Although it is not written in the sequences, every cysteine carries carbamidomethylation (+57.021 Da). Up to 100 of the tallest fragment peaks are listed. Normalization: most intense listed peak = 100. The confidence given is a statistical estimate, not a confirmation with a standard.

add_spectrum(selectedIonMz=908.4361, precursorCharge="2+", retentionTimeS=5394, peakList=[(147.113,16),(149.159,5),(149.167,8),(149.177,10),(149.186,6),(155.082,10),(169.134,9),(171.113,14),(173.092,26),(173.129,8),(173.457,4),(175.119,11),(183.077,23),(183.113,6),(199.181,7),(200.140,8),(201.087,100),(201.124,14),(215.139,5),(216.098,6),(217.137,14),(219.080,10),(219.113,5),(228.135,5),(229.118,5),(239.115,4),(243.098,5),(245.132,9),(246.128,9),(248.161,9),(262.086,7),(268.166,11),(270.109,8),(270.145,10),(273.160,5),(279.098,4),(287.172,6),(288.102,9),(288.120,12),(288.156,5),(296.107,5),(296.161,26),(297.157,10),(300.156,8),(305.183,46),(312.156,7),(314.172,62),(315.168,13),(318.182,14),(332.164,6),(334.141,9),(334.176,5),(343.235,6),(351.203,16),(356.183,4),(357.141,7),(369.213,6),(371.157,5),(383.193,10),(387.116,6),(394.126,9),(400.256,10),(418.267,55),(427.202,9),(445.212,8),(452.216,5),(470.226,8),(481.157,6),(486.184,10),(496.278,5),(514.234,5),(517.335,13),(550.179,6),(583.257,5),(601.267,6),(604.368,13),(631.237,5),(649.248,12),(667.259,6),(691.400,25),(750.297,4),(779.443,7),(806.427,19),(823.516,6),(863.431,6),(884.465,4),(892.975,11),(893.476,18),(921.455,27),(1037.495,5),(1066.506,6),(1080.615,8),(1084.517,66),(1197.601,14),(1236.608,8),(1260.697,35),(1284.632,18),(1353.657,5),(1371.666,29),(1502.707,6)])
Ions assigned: 201.087 (b2); 1084.517 (y10); 314.172 (b3); 418.267 (y4); 305.183 (y3); 1371.666 (y13); 921.455 (y9); 296.161 (b3-H2O); 173.092 (a2); 691.400 (y7); 183.077 (b2-H2O); 806.427 (y8); 1284.632 (y12); 147.113 (y1); 217.137 (internal-LM-CO); 171.113 (internal-IG); 1197.601 (y11); 201.124 (internal-SI); 604.368 (y6); 517.335 (y5); 400.256 (y4-H2O); 219.080 (internal-MS); 248.161 (y2); 427.202 (b4-H2O); 394.126 (internal-YDD); 245.132 (internal-LM); 173.129 (internal-SI-CO); 445.212 (b4); 1502.707 (y14); 481.157 (internal-YDDS); 287.172 (y3-H2O); 183.113 (internal-SI-H2O); 1066.506 (y10-H2O); 332.164 (internal-LMS); 601.267 (b6-H2O); 1353.657 (y13-H2O); 288.156 (y3-NH3); 514.234 (b5-H2O); 279.098 (internal-YD)
Potential peptides:
1. EALMSSIYDDSSVIGTK: confident, 99%
Modified residues: none
Theoretical neutral mass: 1814.8608 Da
Mass error: -1.7 ppm
Bond coverage: 15 of 16
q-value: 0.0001
Source protein: Uncharacterized protein (HMPREF0397_0562, D5RBH7)
Organism: Fusobacterium nucleatum

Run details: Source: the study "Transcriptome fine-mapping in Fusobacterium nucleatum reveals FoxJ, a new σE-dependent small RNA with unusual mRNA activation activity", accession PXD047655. Organism of origin: Fusobacterium nucleatum subsp. nucleatum ATCC 23726. Sample conditions: strain: ATCC 23726; material: cells; genome: NZ_CP028109.1. Enzyme used for proteolysis: trypsin. MS2 spectra: HCD, acquired on Orbitrap Fusion.